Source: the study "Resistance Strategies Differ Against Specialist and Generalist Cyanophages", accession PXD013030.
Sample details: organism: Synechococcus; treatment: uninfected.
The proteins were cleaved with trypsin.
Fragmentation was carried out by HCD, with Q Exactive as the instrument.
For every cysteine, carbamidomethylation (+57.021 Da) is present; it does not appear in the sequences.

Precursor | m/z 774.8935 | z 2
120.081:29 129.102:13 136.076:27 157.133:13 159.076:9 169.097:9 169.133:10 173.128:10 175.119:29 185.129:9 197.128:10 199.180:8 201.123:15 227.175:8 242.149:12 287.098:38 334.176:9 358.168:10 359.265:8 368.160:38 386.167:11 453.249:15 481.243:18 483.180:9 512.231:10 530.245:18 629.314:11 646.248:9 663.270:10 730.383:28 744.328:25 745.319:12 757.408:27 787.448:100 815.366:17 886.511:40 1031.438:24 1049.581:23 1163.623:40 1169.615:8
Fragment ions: 175.119 is y1, 787.448 is y7, 886.511 is y8, 1049.581 is y9, 1163.623 is y10, 287.098 is b3, 386.167 is b4, 663.270 is b6, 368.160 is b4-H2O, 483.180 is b5-NH3, 646.248 is b6-NH3, 744.328 is b7-H2O, 745.319 is b7-NH3, 157.133 is int AL-CO, 169.133 is int VP-CO, 173.128 is int LS-CO, 185.129 is int AL, 197.128 is int VP, 201.123 is int LS, 136.076 is imm. Y
Rank 1: DGNVNYVPLMALSR 0.90
Modified residues: none
Calculated mass: 1547.7766 Da
Precursor error: -2.7 ppm
Intensity explained: 62%
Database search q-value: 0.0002